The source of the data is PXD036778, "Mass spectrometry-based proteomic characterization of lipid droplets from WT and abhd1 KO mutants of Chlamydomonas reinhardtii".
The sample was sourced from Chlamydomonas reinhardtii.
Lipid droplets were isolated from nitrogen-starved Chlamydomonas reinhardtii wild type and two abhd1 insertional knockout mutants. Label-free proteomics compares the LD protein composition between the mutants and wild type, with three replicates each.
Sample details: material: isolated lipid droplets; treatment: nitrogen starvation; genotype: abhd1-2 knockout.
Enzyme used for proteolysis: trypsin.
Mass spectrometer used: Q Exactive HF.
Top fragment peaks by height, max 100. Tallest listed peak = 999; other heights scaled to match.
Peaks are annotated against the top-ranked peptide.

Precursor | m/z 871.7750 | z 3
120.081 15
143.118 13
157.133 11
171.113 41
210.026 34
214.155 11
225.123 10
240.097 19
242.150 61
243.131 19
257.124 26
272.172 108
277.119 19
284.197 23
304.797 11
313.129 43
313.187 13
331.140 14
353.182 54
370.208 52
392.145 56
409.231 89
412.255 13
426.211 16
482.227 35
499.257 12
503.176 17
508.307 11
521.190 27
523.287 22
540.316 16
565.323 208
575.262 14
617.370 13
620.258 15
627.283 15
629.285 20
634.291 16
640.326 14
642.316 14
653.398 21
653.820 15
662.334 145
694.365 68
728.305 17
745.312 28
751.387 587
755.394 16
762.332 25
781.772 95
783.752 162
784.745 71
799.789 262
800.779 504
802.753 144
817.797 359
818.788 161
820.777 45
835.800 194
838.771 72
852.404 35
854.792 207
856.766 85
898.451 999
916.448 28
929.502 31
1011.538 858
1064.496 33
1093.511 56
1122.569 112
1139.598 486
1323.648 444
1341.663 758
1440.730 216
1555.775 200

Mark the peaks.
y2 +PR = 272.172; y3 +H = 409.231; y4 +V = 508.307; y5 +G = 565.323; y6 +E = 694.365; y7 +G = 751.387; y8 +F = 898.451; y9 +L = 1011.538; y10 +Q = 1139.598; y11 +W(ox) = 1341.663; y12 +V = 1440.730; y13 +D = 1555.775; y15++ +FE = 916.448; b2 +VA = 171.113; b3 +I = 284.197; b4 +Q = 412.255; b5 +Q = 540.316; b6 +L = 653.398; b8 +EF = 929.502; y10-NH3 = 1122.569; y11-H2O = 1323.648; y11-H2O++ = 662.334; b5-NH3 = 523.287; a2 = 143.118; int IQ-CO = 214.155; int IQ = 242.150; int QQ = 257.124; int EF = 277.119; int AIQ = 313.187; int W(ox)Q = 331.140; int IQQ = 370.208; int FED = 392.145; int EFED = 521.190; immonium F = 120.081

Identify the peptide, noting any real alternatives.
* VAIQQLEFEDVW(ox)QLFGEGVHPR | highly likely